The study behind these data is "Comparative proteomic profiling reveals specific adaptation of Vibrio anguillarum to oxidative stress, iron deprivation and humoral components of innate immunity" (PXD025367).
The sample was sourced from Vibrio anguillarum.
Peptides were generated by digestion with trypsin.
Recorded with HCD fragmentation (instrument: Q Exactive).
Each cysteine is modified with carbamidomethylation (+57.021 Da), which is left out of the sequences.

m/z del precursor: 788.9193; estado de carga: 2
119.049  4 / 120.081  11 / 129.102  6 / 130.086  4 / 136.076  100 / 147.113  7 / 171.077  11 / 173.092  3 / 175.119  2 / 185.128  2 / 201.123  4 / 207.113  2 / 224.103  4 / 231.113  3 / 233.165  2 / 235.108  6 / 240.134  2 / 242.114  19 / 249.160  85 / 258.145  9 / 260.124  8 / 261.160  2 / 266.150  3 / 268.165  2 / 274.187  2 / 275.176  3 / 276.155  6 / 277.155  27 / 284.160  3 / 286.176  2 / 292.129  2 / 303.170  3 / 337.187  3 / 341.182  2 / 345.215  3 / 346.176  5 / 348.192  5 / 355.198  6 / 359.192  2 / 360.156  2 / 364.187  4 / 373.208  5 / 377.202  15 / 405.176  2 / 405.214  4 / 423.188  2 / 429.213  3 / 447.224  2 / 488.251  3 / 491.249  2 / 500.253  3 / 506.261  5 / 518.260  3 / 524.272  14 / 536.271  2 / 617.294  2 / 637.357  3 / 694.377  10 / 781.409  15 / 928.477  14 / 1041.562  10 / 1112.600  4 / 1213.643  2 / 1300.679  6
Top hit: YLSTALFSGLFTEK
Confidence: firm
Modified residues: none
Theoretical neutral mass: 1575.8185 Da
Precursor error: +3.5 ppm
From protein: Cysteine synthase (cysK, A0A191W2I1)
Precursor neutral mass: 1575.824 Da
Annotated peaks: imm(F) 120.081 | y1-H2O+ 129.102 | y1-NH3+ 130.086 | imm(Y) 136.076 | y1+ 147.113 | TA internal 173.092 | AL internal 185.128 | LS internal 201.123 | FS-CO internal 207.113 | LF-CO internal 233.165 | FS internal 235.108 | STA-H2O internal 242.114 | a2+ 249.160 | y2-H2O+ 258.145 | STA internal 260.124 | LF internal 261.160 | TAL-H2O internal 268.165 | y2+ 276.155 | b2+ 277.155 | TAL internal 286.176 | FSG internal 292.129 | b3-H2O+ 346.176 | LFS internal 348.192 | y3-H2O+ 359.192 | b3+ 364.187 | LSTA internal 373.208 | y3+ 377.202 | LFSG internal 405.214 | b4-H2O+ 447.224 | LFTE internal 491.249 | y4-H2O+ 506.261 | b5-H2O+ 518.260 | y4+ 524.272 | b5+ 536.271 | y5+ 637.357 | y6+ 694.377 | y7+ 781.409 | y8+ 928.477 | y9+ 1041.562 | y10+ 1112.600 | y11+ 1213.643 | y12+ 1300.679